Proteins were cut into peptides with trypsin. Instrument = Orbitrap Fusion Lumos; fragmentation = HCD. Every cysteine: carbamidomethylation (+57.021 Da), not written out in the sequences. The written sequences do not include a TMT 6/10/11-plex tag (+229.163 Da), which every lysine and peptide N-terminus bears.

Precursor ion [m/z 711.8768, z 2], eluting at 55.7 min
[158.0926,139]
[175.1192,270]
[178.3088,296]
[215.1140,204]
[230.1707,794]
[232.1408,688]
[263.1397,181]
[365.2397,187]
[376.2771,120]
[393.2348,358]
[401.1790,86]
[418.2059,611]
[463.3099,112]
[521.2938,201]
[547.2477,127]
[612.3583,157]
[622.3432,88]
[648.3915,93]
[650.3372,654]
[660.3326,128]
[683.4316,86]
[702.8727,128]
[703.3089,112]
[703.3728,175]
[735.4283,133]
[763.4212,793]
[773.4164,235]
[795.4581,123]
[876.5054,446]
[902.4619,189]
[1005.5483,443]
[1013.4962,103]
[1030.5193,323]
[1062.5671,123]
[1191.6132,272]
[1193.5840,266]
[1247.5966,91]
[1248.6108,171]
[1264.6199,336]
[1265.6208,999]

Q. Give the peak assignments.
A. 158.0926 -> y1-NH3+; 175.1192 -> y1+; 215.1140 -> y2-NH3+; 230.1707 -> cleaved tag; 232.1408 -> y2+; 365.2397 -> a1+; 393.2348 -> b1+; 401.1790 -> y4-NH3+; 418.2059 -> y4+; 521.2938 -> b2+; 547.2477 -> y5+; 622.3432 -> a3+; 650.3372 -> b3+; 660.3326 -> y6+; 702.8727 -> prec-H2O++; 703.3728 -> prec-H2O++ isotope; 735.4283 -> a4+; 763.4212 -> b4+; 773.4164 -> y7+; 876.5054 -> b5+; 902.4619 -> y8+; 1005.5483 -> b6+; 1013.4962 -> y9-NH3+; 1030.5193 -> y9+; 1062.5671 -> b7+; 1191.6132 -> b8+

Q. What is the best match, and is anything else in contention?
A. YQEIIEGEGR
Assignment confidence: 0.99

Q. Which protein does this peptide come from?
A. Peptidyl-prolyl cis-trans isomerase FKBP16-1, chloroplastic (FKBP16-1, Q944B0), residues 90 to 99 (other genes whose proteins hold it: 2).

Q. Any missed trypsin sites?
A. No.

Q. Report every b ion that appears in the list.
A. b1, b2, b3, b4, b5, b6, b7 and b8.